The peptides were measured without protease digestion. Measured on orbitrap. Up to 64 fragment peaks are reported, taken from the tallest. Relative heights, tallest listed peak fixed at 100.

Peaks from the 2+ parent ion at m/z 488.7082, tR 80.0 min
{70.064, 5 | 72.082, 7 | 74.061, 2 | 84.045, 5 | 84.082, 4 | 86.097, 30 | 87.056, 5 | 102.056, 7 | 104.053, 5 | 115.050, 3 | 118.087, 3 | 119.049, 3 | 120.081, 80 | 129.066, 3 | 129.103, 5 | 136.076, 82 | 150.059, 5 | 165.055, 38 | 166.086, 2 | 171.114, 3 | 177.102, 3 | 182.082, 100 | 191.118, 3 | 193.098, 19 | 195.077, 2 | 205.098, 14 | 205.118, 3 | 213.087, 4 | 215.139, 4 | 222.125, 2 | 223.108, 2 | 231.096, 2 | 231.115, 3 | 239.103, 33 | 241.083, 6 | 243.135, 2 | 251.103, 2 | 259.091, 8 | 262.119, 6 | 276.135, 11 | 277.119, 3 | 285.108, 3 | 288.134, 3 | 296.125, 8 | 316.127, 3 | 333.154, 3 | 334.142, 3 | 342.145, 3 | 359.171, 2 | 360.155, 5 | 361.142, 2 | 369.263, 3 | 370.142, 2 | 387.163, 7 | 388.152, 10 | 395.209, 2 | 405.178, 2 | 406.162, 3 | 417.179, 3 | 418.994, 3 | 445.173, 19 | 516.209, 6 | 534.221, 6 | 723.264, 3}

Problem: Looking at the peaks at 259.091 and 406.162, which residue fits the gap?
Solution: A difference of 147.071 is observed; it matches phenylalanine (F), residue mass 147.068.

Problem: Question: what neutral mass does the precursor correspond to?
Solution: It comes to 975.402 Da, via (m/z − 1.00728) × 2.

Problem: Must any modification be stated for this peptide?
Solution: None.

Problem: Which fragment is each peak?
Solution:
- 84.045: Imm-E-H2O
- 87.056: internal-GG-CO
- 102.056: a1+
- 115.050: internal-GG
- 120.081: Imm-F
- 129.066: internal-GA
- 136.076: Imm-Y
- 177.102: internal-FG-CO
- 182.082: y1+
- 205.098: internal-FG
- 231.096: a2+
- 239.103: y2+
- 241.083: b2-H2O+
- 259.091: b2+
- 262.119: internal-FGG
- 276.135: internal-FGA
- 277.119: internal-EF
- 296.125: y3+
- 333.154: internal-GAFG
- 334.142: internal-EFG
- 388.152: b3-H2O+
- 405.178: internal-EFGA
- 406.162: b3+
- 445.173: b4-H2O+
- 516.209: b5-H2O+
- 534.221: b5+

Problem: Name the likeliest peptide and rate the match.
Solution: EEFGAFGGY (99%)

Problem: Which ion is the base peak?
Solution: For m/z 182.082, the assignment is y1+: the last residue (Y), charge 1+.

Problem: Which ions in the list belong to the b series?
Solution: b2, b3 and b5.

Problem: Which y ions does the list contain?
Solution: y1, y2 and y3.

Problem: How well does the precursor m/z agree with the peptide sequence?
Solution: That is an error of +4.5 ppm, since the calculated m/z is 488.7060.